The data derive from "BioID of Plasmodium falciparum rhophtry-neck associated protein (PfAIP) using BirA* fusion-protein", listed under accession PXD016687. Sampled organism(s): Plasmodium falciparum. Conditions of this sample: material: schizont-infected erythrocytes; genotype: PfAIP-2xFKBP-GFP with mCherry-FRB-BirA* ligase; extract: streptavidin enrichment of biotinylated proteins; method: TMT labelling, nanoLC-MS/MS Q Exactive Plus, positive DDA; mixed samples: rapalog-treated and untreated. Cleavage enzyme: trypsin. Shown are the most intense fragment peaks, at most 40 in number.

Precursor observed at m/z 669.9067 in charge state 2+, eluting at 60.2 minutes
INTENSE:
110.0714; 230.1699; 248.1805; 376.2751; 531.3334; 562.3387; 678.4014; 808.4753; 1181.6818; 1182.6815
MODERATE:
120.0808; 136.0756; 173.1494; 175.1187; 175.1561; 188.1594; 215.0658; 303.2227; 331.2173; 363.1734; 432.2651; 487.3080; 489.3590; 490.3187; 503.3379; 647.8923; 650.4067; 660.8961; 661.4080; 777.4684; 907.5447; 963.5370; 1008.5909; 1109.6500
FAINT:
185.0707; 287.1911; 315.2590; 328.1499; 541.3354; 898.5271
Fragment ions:
376.2751  y1
562.3387  y3
661.4080  y4
808.4753  y5
907.5447  y6
1008.5909  y7
331.2173  b1
432.2651  b2
531.3334  b3
678.4014  b4
777.4684  b5
963.5370  b7
487.3080  y2-H2O
303.2227  a1
503.3379  a3
650.4067  a4
660.8961  p-H2O^2
120.0808  immonium F
230.1699  tag ion
Peptide call: [TMT6plex]-TTVFVGEK[TMT6plex]
How sure: confident, 99%
Calculated mass: 1337.7960 Da
Precursor error: +2.1 ppm
Intensity explained: 63%
Bond coverage: 6 of 7
Species: Plasmodium falciparum
Observed mass: 1337.799 Da
Residues whose order the peaks leave open: G6-E7